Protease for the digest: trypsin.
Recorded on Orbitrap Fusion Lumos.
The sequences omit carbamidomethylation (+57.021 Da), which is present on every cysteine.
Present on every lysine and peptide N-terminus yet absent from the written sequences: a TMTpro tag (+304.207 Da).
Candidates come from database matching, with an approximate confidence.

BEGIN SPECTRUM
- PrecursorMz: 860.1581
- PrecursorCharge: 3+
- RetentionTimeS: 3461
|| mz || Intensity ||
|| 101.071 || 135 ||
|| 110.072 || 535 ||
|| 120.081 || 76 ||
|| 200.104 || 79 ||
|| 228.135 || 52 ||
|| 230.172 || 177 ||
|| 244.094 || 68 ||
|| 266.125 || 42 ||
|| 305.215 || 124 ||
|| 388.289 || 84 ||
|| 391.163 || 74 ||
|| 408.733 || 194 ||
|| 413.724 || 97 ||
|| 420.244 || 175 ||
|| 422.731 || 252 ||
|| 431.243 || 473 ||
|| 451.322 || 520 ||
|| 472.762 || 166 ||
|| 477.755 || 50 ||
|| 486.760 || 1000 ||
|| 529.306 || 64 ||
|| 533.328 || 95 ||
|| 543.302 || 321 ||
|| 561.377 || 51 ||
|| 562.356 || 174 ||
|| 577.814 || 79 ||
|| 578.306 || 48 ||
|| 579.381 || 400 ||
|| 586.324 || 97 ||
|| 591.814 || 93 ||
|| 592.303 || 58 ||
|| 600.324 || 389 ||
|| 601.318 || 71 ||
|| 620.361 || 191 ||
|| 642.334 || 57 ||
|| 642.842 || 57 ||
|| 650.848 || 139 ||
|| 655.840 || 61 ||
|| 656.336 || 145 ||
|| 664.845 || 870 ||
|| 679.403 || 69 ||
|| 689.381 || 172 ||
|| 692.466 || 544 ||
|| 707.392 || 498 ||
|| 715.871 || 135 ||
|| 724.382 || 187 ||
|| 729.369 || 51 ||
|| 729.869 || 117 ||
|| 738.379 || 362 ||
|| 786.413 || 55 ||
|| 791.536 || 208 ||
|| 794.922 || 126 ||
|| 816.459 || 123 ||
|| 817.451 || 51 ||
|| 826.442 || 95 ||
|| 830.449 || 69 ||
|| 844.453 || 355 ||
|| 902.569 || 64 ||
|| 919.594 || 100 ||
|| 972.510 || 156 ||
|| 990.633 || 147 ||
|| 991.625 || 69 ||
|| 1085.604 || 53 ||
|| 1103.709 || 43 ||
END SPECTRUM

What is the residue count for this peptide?
Residues: 17.

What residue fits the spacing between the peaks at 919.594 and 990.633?
Difference 71.039, in line with alanine (A) (residue mass 71.037).

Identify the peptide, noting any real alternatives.
DLSSHQLNEFLAQVLQK 0.99

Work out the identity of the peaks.
mz,ion
451.32,y1
579.38,y2
692.47,y3
791.54,y4
919.59,y5
990.63,y6
1103.71,y7
420.24,b1
533.33,b2
620.36,b3
707.39,b4
844.45,b5
422.73,b5(2+)
972.51,b6
486.76,b6(2+)
1085.60,b7
543.30,b7(2+)
600.32,b8(2+)
664.85,b9(2+)
738.38,b10(2+)
794.92,b11(2+)
562.36,y2-17
902.57,y5-17
689.38,b4-18
826.44,b5-18
413.72,b5-18(2+)
477.76,b6-18(2+)
591.81,b8-17(2+)
655.84,b9-18(2+)
656.34,b9-17(2+)
729.37,b10-18(2+)
729.87,b10-17(2+)
786.41,b11-17(2+)
679.40,a4
816.46,a5
200.10,int(AQ)
228.14,int(LN)
244.09,int(NE)
266.13,int(HQ)
391.16,int(NEF)
101.07,immonium Q
110.07,immonium H
120.08,immonium F
305.22,tag ion

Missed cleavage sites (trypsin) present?
None.

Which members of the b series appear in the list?
b1, b2, b3, b4, b5, b6, b7, b8, b9, b10 and b11.

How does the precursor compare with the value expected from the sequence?
The computed m/z is 860.1543; the error is therefore +4.4 ppm.

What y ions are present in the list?
y1, y2, y3, y4, y5, y6 and y7.